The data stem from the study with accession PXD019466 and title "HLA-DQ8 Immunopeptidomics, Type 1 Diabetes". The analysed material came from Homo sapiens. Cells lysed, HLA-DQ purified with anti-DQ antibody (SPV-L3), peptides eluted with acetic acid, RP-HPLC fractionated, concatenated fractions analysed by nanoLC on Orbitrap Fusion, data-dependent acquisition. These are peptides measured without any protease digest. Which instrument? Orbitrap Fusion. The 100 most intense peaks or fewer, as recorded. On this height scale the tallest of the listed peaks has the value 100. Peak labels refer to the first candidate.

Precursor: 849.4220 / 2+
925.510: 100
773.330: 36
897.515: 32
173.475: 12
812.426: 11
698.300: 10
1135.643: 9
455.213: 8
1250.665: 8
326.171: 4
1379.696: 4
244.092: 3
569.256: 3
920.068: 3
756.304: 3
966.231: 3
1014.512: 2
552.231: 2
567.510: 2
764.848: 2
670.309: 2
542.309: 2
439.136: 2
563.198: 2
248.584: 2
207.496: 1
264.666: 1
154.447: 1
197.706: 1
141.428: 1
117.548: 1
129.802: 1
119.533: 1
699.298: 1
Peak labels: 563.198: y5+ | 773.330: y7+ +PL | 812.426: b7+ | 925.510: b8+ +I | 1135.643: b10+ +PL | 1250.665: b11+ +D | 1379.696: b12+ +E | 756.304: y7-NH3+ | 897.515: a8+ | 244.092: int. EN | 326.171: int. PLD | 455.213: int. PLDE | 569.256: int. PLDEN | 698.300: int. PLDENE | 699.298: int. PLDENE iso1
ID: VVEERQAIPLDENEG
Match probability: 90%
Formula: C71H116N20O28
Calculated monoisotopic mass: 1696.8268 Da
Matched intensity: 84%
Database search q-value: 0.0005
Protein: Major vault protein (MVP, Q14764)
Organism: Homo sapiens
Order taken from the database: V1-A7, P9-L10, N13-G15